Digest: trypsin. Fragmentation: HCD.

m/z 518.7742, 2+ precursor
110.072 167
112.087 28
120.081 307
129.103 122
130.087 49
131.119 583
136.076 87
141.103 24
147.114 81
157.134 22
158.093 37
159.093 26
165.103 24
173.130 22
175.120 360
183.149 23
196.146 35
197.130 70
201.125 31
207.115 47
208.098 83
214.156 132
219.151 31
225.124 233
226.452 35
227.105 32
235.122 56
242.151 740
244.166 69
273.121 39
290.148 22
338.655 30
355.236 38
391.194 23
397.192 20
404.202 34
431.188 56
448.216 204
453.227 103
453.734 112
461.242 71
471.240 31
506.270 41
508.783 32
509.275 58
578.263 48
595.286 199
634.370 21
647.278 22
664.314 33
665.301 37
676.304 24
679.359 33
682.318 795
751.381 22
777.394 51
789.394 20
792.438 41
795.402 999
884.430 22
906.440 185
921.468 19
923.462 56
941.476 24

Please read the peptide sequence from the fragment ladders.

The uncharged mass of the precursor at m/z 518.7742 (2+) is 1035.534 Da.

From a start of water plus a proton (19.018), the y ions read from the C-terminal end:
y1 175.120: +156.102 = R
y2 290.148: +115.028 = D
y3 391.194: +101.046 = T
y4 448.216: +57.022 = G
y5 595.286: +147.070 = F
y6 682.318: +87.032 = S
y7 795.402: +113.084 = L/I
y8 923.462: +128.060 = Q
From the final y ion to the whole peptide (MH+): 113.08 = L/I

b series, read from the N-terminus, starting from a proton (1.007):
b2 242.151: +241.144 = a gap consistent with L/I + Q
b3 355.236: +113.085 = L/I

The peptide assignment is LQISFGTDR, for which the calculated mass is 1035.535 Da. Note that the steps do not separate L from I.

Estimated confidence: very strong
Peak labels: y7 795.40 | y6 682.32 | b2 242.15 | y1 175.12 | Imm-F 120.08 | b2-NH3 225.12 | y4 448.22 | y5 595.29 | y8-NH3 906.44 | a2 214.16 | y8-H2O++ 453.23 | y4-NH3 431.19 | y8 923.46 | y7-H2O 777.39 | y5-NH3 578.26 | y2-NH3 273.12 | b3 355.24 | y1-NH3 158.09 | y6-H2O 664.31 | int IS 201.13 | Imm-R-NH3 112.09 | y3 391.19 | int IS-CO 173.13 | y2 290.15